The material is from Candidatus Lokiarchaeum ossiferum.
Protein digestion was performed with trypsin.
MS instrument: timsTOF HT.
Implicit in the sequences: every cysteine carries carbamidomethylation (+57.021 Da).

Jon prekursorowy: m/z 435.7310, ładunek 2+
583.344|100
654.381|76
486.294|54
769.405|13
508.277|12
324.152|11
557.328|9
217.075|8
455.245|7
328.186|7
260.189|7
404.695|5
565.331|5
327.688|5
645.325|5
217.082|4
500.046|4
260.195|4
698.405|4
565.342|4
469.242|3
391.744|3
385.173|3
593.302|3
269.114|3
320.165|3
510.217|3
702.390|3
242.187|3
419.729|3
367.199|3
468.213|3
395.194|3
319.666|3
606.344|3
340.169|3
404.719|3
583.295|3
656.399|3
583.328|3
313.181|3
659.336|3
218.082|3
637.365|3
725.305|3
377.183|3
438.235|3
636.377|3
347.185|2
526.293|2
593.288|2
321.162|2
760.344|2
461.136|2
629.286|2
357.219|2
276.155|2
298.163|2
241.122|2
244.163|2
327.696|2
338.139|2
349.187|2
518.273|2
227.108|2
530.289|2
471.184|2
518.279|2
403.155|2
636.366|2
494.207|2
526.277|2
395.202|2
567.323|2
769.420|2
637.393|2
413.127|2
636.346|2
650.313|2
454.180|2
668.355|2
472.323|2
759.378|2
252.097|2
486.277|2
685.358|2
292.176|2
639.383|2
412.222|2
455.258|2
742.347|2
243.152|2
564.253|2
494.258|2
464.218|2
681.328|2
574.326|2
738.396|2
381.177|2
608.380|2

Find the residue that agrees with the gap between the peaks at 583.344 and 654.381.
Observed 71.037, residue mass 71.037, matched to alanine (A).

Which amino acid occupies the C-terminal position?
Lysine, symbol K.

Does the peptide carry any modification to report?
None.

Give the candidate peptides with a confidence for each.
TDAPPELK 98%

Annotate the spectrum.
b2 = 217.082; y2-H2O = 242.187; y2 = 260.195; y5^2+ = 292.176; y6^2+ = 327.696; internal DAPP = 381.177; b4 = 385.173; internal APPE = 395.194; b5-H2O = 464.218; y4 = 486.294; y5-H2O = 565.331; y5 = 583.344; y6-H2O = 636.366; y6-NH3 = 637.365; y6 = 654.381; y7 = 769.405

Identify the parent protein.
Gelsolin-like domain-containing protein (NEF87_004609, A0ABY6HXS0), residues 143 to 150.